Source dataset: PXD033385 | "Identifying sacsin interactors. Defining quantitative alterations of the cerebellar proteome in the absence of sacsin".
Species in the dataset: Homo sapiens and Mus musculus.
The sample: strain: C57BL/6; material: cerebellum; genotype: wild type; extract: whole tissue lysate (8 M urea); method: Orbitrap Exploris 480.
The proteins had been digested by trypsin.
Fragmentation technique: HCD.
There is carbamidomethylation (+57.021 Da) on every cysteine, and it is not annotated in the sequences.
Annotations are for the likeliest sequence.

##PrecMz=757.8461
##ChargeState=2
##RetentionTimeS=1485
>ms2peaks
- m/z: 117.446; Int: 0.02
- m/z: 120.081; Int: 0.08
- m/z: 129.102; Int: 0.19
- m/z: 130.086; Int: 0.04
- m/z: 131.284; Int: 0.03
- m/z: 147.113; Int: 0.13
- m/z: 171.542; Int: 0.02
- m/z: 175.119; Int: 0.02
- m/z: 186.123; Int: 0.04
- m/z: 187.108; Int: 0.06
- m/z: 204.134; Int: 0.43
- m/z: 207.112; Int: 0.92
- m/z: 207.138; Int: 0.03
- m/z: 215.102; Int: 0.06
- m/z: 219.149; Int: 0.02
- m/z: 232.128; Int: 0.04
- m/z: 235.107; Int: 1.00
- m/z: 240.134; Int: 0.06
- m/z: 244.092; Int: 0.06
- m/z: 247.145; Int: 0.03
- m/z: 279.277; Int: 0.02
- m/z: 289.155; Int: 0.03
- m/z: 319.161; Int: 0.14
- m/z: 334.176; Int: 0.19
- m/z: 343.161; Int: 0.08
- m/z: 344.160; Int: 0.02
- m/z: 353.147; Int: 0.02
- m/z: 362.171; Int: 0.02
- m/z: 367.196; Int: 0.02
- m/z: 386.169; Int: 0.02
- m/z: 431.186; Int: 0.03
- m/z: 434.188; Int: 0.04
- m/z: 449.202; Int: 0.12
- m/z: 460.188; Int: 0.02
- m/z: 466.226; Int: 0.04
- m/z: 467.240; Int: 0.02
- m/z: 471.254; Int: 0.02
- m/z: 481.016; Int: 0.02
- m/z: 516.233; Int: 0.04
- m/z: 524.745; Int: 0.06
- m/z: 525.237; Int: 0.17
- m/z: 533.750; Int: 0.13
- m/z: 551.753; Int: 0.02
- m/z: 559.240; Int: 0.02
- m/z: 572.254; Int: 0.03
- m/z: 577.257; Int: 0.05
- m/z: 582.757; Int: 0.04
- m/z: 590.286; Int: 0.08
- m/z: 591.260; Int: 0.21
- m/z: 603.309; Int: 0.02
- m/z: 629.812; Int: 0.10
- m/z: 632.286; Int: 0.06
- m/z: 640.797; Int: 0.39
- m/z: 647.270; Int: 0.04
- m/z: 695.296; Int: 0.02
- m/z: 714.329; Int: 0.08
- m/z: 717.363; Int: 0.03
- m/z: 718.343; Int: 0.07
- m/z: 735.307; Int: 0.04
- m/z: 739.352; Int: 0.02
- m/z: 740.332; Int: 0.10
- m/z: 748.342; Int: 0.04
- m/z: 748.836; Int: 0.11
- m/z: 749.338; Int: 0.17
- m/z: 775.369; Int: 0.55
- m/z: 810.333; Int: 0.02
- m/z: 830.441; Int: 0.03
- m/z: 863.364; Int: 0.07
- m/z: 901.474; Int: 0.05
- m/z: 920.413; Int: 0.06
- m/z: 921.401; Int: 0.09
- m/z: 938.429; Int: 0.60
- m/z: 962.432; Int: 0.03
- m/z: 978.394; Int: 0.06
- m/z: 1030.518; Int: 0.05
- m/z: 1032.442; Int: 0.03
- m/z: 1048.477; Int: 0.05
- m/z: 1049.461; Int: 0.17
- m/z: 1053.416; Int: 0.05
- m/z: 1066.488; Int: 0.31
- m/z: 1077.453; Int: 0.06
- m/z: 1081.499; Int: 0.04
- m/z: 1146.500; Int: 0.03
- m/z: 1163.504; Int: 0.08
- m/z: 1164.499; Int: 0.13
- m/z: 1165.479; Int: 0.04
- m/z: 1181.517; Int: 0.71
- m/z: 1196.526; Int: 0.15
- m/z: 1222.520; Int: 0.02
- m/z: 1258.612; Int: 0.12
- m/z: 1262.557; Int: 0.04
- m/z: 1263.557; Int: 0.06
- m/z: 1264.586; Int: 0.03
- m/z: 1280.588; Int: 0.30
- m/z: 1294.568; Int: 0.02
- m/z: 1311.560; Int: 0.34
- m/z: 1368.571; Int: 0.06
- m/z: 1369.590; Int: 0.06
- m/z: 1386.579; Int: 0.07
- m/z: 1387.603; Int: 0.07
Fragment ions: 120.081 (imm(F)), 129.102 (y1-18), 130.086 (y1-17), 147.113 (y1), 186.123 (y2-18), 187.108 (y2-17), 204.134 (y2), 207.112 (a2), 215.102 (VD internal), 219.149 (FV-28 internal), 235.107 (b2), 244.092 (DQ internal), 247.145 (FV internal), 319.161 (y3), 334.176 (b3), 343.161 (VDQ internal), 362.171 (FVD internal), 431.186 (b4-18), 434.188 (y4), 449.202 (b4), 524.745 (y9-18^2), 525.237 (y9-17^2), 533.750 (y9^2), 577.257 (b5), 590.286 (y5), 591.260 (y10^2), 632.286 (y11-17^2), 640.797 (y11^2), 647.270 (b11-18^2), 714.329 (y12^2), 718.343 (y6), 740.332 (b6), 748.836 (parent-18^2), 749.338 (parent-17^2), 775.369 (y7), 920.413 (y8-18), 921.401 (y8-17), 938.429 (y8), 1048.477 (y9-18), 1049.461 (y9-17), 1066.488 (y9), 1081.499 (b9), 1163.504 (y10-18), 1164.499 (y10-17), 1181.517 (y10), 1196.526 (b10), 1263.557 (y11-17), 1280.588 (y11), 1311.560 (b11), 1368.571 (b12)
Shortlist:
1) SFVDQYGQRDDGK (very strong, 99%)
PTMs: none
Precursor mass error: -1.4 ppm
Explained intensity: 83%
Bonds covered: 12 of 12
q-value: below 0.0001
Taxon: Mus musculus
Neutral mass: 1513.678 Da
Order not shown by the fragments: none